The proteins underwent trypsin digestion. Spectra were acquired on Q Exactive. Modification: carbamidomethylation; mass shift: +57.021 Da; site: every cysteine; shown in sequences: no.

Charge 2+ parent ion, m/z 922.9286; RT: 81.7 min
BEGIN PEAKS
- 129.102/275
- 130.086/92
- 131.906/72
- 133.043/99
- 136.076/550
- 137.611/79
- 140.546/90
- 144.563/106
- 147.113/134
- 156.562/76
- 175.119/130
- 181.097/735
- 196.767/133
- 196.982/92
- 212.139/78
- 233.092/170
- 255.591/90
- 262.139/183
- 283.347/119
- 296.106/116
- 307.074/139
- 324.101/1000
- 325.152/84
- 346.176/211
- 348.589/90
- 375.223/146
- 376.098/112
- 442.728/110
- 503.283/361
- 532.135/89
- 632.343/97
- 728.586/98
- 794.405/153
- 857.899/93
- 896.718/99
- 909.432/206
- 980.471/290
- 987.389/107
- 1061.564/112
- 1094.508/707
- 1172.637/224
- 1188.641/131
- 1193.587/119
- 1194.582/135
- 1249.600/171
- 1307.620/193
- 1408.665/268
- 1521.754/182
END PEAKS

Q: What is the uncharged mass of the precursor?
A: 1843.843 Da, from (m/z − 1.00728) × 2.

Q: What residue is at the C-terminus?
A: Lysine, written K.

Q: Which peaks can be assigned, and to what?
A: 147.113 (y1 +K); 262.139 (y2 +D); 375.223 (y3 +L); 503.283 (y5 +GA); 794.405 (y7 +YQ); 909.432 (y8 +D); 980.471 (y9 +A); 1094.508 (y10 +N); 1193.587 (y11 +V); 1307.620 (y12 +N); 1408.665 (y13 +T); 1521.754 (y14 +L); 324.101 (b2 +YC); 129.102 (y1-H2O); 130.086 (y1-NH3); 296.106 (a2); 133.043 (Imm-C(cam)); 136.076 (Imm-Y); 1194.582 (y11 isotope)

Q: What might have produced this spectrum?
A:
1. YCLTNVNADYQGALDK, probability 99%

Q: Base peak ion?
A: Peak at m/z 324.101, assigned b2: the first 2 residues (YC), charge 1+.

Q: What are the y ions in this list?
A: y1, y2, y3, y5, y7, y8, y9, y10, y11, y12, y13 and y14.